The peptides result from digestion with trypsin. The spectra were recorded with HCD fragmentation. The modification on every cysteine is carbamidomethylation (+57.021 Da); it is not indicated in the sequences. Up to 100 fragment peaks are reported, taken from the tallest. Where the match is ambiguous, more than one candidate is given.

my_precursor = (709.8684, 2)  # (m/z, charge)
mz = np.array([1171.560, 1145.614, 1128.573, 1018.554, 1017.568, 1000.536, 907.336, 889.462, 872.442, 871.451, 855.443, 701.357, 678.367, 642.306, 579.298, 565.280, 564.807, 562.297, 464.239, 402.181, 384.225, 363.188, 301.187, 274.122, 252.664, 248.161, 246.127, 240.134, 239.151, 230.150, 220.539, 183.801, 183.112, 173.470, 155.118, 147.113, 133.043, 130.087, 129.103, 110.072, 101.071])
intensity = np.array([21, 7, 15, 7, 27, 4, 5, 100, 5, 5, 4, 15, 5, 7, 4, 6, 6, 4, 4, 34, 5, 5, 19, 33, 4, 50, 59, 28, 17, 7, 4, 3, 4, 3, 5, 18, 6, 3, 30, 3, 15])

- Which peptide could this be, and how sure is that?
  * CLQKPNLTTDTK, 99%

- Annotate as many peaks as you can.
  [(101.071, "imm(Q)"), (129.103, "y1-H2O"), (130.087, "y1-NH3"), (133.043, "a1"), (147.113, "y1"), (230.150, "y2-H2O"), (246.127, "a2"), (248.161, "y2"), (274.122, "b2"), (363.188, "y3"), (402.181, "b3"), (464.239, "y4"), (565.280, "y5"), (642.306, "int PNLTTD"), (678.367, "y6"), (701.357, "precursor-NH3++"), (871.451, "y8-H2O"), (872.442, "y8-NH3"), (889.462, "y8"), (1000.536, "y9-NH3"), (1017.568, "y9"), (1145.614, "y10")]

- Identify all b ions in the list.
  b2 and b3.

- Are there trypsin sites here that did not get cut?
  It has none.

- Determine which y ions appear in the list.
  y1, y2, y3, y4, y5, y6, y8, y9 and y10.

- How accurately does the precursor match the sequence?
  The m/z should be 709.8690 in theory, so the error is -0.9 ppm.